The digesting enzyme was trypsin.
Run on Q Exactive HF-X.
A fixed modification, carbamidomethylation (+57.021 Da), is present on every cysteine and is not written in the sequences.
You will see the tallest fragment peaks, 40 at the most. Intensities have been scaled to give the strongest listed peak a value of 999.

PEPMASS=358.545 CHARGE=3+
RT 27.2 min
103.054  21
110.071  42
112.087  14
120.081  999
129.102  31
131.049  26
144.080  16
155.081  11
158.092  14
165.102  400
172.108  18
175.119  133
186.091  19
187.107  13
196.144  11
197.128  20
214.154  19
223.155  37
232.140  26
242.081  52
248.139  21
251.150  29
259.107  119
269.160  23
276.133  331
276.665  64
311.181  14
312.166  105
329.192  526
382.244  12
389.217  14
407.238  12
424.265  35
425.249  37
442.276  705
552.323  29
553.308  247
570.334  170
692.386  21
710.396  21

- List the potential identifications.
  VTRFQLPGR
ID confidence: high

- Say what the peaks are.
  175.12 → y1
232.14 → y2
329.19 → y3
165.10 → y3++
442.28 → y4
570.33 → y5
158.09 → y1-NH3
311.18 → y3-H2O
312.17 → y3-NH3
424.27 → y4-H2O
425.25 → y4-NH3
553.31 → y5-NH3
155.08 → internal-PG
248.14 → internal-FQ-CO
276.13 → internal-FQ
389.22 → internal-FQL
112.09 → imm R-NH3
120.08 → imm F

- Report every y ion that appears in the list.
  y1, y2, y3, y4 and y5.

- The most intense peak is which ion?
  That peak, m/z 120.081, is imm F: the immonium ion of phenylalanine.

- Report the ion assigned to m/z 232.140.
  mz=232.140; ion=y2; description=the last 2 residues (GR), charge 1+

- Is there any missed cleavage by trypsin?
  Missed after R3; count 1.